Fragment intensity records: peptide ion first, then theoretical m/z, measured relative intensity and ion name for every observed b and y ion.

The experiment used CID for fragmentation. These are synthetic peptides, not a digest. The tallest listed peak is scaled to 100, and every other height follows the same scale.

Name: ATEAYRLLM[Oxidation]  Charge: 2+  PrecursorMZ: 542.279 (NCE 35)
918.504(100) [b8]
711.386(67) [y5]
782.423(47) [y6]
911.466(36) [y7]
805.420(31) [b7]
456.236(28) [y7(2+)]
279.137(23) [y2]
692.336(21) [b6]
166.053(20) [y1]
548.323(20) [y4]
392.221(15) [y3]
373.172(14) [b4]
506.760(11) [y8(2+)]
173.092(9) [b2]
459.756(8) [b8(2+)]
302.135(7) [b3]
356.197(2) [y5(2+)]
403.214(2) [b7(2+)]
536.235(1) [b5]

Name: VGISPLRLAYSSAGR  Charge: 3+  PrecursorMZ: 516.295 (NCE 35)
639.352(100) [y12(2+)]
595.836(69) [y11(2+)]
640.305(26) [y6]
724.404(24) [y14(2+)]
695.894(17) [y13(2+)]
454.266(14) [b5]
477.242(13) [y5]
390.210(6) [y4]
357.213(5) [b4]
535.821(5) [b10(2+)]
270.181(4) [b3]
320.656(4) [y6(2+)]
907.572(4) [b9]
303.178(3) [y3]
579.338(3) [b11(2+)]
418.771(2) [b8(2+)]
622.854(2) [b12(2+)]
686.883(2) [b14(2+)]
362.229(1) [b7(2+)]
490.767(1) [y9(2+)]
547.309(1) [y10(2+)]
711.342(1) [y7]

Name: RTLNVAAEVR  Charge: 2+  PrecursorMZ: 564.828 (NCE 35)
855.468(100) [b8]
274.187(67) [y2]
954.537(13) [b9]
972.547(13) [y9]
726.426(12) [b7]
175.119(8) [y1]
644.373(4) [y6]
485.283(3) [b4]
363.716(2) [b7(2+)]
428.238(1) [b8(2+)]
486.777(1) [y9(2+)]

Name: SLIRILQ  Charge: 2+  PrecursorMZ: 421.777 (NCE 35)
642.430(100) [y5]
696.477(73) [b6]
201.123(36) [b2]
147.076(26) [y1]
529.346(24) [y4]
583.393(15) [b5]
260.160(12) [y2]
314.207(7) [b3]
470.309(7) [b4]
321.719(5) [y5(2+)]
373.245(5) [y3]
348.742(4) [b6(2+)]
378.261(3) [y6(2+)]

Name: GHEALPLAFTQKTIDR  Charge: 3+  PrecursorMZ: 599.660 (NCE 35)
801.946(100) [y14(2+)]
737.425(95) [y13(2+)]
645.364(68) [y11(2+)]
504.278(24) [y4]
508.251(23) [b5]
701.906(23) [y12(2+)]
195.088(21) [b2]
811.930(19) [b15(2+)]
324.130(15) [b3]
395.167(15) [b4]
861.479(11) [y7]
632.373(10) [y5]
760.431(10) [y6]
789.425(10) [b8]
540.296(8) [y9(2+)]
1008.547(8) [y8]
431.243(6) [y7(2+)]
936.494(5) [b9]
1079.584(5) [y9]
175.119(3) [y1]
403.230(3) [y3]
718.388(3) [b7]
754.417(3) [b14(2+)]
1289.721(3) [y11]
468.751(2) [b9(2+)]
519.274(2) [b10(2+)]
647.351(2) [b12(2+)]
1165.600(2) [b11]

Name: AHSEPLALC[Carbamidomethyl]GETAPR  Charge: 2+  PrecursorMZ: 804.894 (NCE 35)
1184.609(100) [y11]
1400.684(49) [y13]
790.351(23) [y7]
1313.652(23) [y12]
903.435(20) [y8]
425.178(19) [b4]
974.472(16) [y9]
769.375(11) [y14(2+)]
630.321(10) [y6]
706.352(10) [b7]
819.436(10) [b8]
1165.531(8) [b11]
444.257(7) [y4]
635.315(6) [b6]
979.467(6) [b9]
296.135(5) [b3]
592.808(5) [y11(2+)]
1087.556(5) [y10]
1337.615(5) [b13]
272.172(4) [y2]
522.231(4) [b5]
657.330(4) [y12(2+)]
343.209(2) [y3]
544.282(2) [y10(2+)]
633.793(2) [b12(2+)]
700.846(2) [y13(2+)]
717.838(2) [b14(2+)]
1036.488(2) [b10]
1266.578(2) [b12]
395.679(1) [y7(2+)]
518.748(1) [b10(2+)]
583.269(1) [b11(2+)]

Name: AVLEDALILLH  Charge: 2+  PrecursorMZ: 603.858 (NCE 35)
382.245(100) [y3]
518.805(99) [y9(2+)]
825.472(85) [b8]
1036.604(85) [y9]
495.329(81) [y4]
712.388(73) [b7]
923.520(70) [y8]
794.477(61) [y7]
938.556(28) [b9]
679.450(21) [y6]
413.239(20) [b4]
1051.640(19) [b10]
269.161(18) [y2]
284.197(16) [b3]
528.266(15) [b5]
568.340(8) [y10(2+)]
340.229(3) [y6(2+)]
608.413(3) [y5]
171.113(1) [b2]
304.710(1) [y5(2+)]

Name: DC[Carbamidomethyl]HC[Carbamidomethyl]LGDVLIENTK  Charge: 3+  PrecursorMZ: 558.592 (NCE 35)
535.723(100) [b9(2+)]
604.330(66) [y5]
479.181(44) [b8(2+)]
717.414(39) [y6]
491.246(27) [y4]
592.265(19) [b10(2+)]
359.211(15) [y6(2+)]
957.355(15) [b8]
656.787(8) [b11(2+)]
429.647(7) [b7(2+)]
573.154(7) [b4]
362.203(5) [y3]
408.745(5) [y7(2+)]
1070.439(5) [b9]
302.669(4) [y5(2+)]
858.287(4) [b7]
466.258(3) [y8(2+)]
764.332(3) [b13(2+)]
686.238(2) [b5]
699.856(2) [y12(2+)]
713.808(2) [b12(2+)]
816.483(2) [y7]
343.623(1) [b5(2+)]
494.769(1) [y9(2+)]
743.260(1) [b6]

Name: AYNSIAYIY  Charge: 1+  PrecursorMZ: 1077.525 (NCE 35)
896.451(100) [b8]
783.367(46) [b7]
620.304(13) [b6]
549.267(7) [b5]
843.425(2) [y7]
349.151(1) [b3]

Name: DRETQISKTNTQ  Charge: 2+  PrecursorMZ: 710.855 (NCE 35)
678.342(100) [y6]
653.341(56) [y11(2+)]
630.284(36) [b5]
743.368(36) [b6]
958.495(29) [b8]
830.400(20) [b7]
591.310(12) [y5]
1173.586(7) [b10]
502.226(6) [b4]
248.124(5) [y2]
272.135(5) [b2]
401.178(5) [b3]
587.297(5) [b10(2+)]
1059.543(5) [b9]
463.215(4) [y4]
575.291(4) [y10(2+)]
1149.575(4) [y10]
362.167(2) [y3]
791.426(2) [y7]
919.484(1) [y8]

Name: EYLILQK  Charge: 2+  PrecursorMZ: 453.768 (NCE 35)
388.255(100) [y3]
501.340(74) [y4]
614.424(16) [y5]
389.247(14) [y6(2+)]
275.171(10) [y2]
147.113(2) [y1]
307.715(2) [y5(2+)]
293.113(1) [b2]

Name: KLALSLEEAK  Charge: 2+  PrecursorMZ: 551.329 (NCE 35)
860.472(100) [y8]
973.556(81) [y9]
884.509(57) [b8]
676.351(35) [y6]
218.150(29) [y2]
789.435(24) [y7]
955.546(16) [b9]
426.307(12) [b4]
755.466(11) [b7]
589.319(9) [y5]
242.186(8) [b2]
347.193(7) [y3]
476.235(5) [y4]
313.223(4) [b3]
626.424(4) [b6]
295.163(3) [y5(2+)]
513.340(3) [b5]

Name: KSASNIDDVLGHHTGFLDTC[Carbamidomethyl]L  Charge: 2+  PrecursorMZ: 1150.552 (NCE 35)
954.466(100) [b18(2+)]
1043.537(39) [b10]
1063.488(39) [y9]
1257.568(39) [y11]
1086.505(34) [y20(2+)]
1237.617(34) [b12]
1584.748(33) [y14]
831.384(32) [b8]
1469.721(30) [y13]
1085.005(28) [b20(2+)]
896.952(27) [b17(2+)]
716.357(26) [b7]
1370.652(25) [y12]
1374.676(24) [b13]
1004.990(18) [b19(2+)]
930.453(15) [b9]
1475.724(14) [b14]
1007.470(12) [y18(2+)]
1200.547(12) [y10]
1699.774(11) [y15]
1100.558(10) [b11]
926.429(9) [y8]
840.410(7) [b16(2+)]
1679.814(7) [b16]
601.330(5) [b6]
621.291(4) [y5]
825.381(4) [y7]
1532.745(4) [b15]
1812.859(4) [y16]
1907.925(4) [b18]
768.360(3) [y6]
963.954(3) [y17(2+)]
1792.898(3) [b17]
393.180(2) [y3]
488.246(2) [b5]
687.842(2) [b13(2+)]
738.365(2) [b14(2+)]
766.876(2) [b15(2+)]
906.933(2) [y16(2+)]
1926.901(2) [y17]
508.207(1) [y4]

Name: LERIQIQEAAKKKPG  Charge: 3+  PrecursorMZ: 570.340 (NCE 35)
768.965(100) [b13(2+)]
704.917(47) [b12(2+)]
640.378(23) [b5]
350.229(18) [y7(2+)]
753.462(18) [b6]
628.414(15) [y6]
699.451(13) [y7]
828.494(13) [y8]
173.092(11) [y2]
557.377(11) [y5]
1152.637(11) [b10]
541.304(10) [b9(2+)]
1010.563(10) [b8]
301.187(9) [y3]
505.785(9) [b8(2+)]
320.692(8) [b5(2+)]
429.282(8) [y4]
441.264(8) [b7(2+)]
640.870(8) [b11(2+)]
881.520(8) [b7]
256.663(7) [b4(2+)]
314.711(7) [y6(2+)]
535.322(7) [y10(2+)]
655.893(7) [y12(2+)]
399.235(6) [b3]
478.780(6) [y9(2+)]
377.235(5) [b6(2+)]
512.319(5) [b4]
1280.732(5) [b11]
414.751(4) [y8(2+)]
798.465(4) [y14(2+)]
1081.600(4) [b9]
733.944(3) [y13(2+)]
200.121(2) [b3(2+)]
243.134(2) [b2]
279.192(2) [y5(2+)]
576.822(2) [b10(2+)]
956.552(2) [y9]
215.145(1) [y4(2+)]
599.351(1) [y11(2+)]